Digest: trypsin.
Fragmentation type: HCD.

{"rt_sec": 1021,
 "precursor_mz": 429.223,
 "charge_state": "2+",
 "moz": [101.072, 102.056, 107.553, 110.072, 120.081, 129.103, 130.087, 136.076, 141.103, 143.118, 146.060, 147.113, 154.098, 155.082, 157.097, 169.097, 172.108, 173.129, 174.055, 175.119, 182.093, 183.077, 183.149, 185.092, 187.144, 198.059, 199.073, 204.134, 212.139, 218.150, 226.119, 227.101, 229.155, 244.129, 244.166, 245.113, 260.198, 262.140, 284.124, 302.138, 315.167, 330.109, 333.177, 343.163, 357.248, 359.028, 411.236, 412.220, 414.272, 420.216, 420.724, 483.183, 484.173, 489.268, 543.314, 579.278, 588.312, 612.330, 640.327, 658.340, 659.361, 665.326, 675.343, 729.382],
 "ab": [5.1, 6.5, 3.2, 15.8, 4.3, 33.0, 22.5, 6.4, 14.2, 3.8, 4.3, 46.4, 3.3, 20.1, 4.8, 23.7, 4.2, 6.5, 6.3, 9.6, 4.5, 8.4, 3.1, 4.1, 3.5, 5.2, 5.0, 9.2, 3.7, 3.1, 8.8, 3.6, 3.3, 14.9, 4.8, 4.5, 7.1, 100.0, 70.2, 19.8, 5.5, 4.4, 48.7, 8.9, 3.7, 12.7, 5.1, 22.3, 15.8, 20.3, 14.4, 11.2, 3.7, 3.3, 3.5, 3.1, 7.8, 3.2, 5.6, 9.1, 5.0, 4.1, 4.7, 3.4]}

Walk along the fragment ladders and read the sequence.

Precursor m/z 429.223, charge 2+, neutral mass 856.431 Da.

In the y series, reading runs from the C-terminus and begins at water plus a proton (19.018):
y1 147.113: +128.095 = K
y2 218.150: +71.037 = A
y3 333.177: +115.027 = D
y5 543.314: +210.137 = a gap, perhaps L/I + P
y6 658.340: +115.026 = D
y7 729.382: +71.042 = A
Step from the final y ion to the whole peptide (MH+): 128.06 = Q

From these steps alone: QAD[gap 210.137]DAK.

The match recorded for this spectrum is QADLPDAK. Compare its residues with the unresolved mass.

210.137 Da is LP, whose residues add up to 210.137.
Peptide mass: 856.429 Da (calculated).

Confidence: very strong, 99%
Fragment annotation:
y1	147.113
y2	218.150
y3	333.177
y5	543.314
y6	658.340
y7	729.382
y1-H2O	129.103
y1-NH3	130.087
y3-H2O	315.167
y4-H2O	412.220
y6-H2O	640.327
b2-H2O	182.093
b2-NH3	183.077
a1	101.072
a2	172.108
parent-H2O++	420.216
int PDA	284.124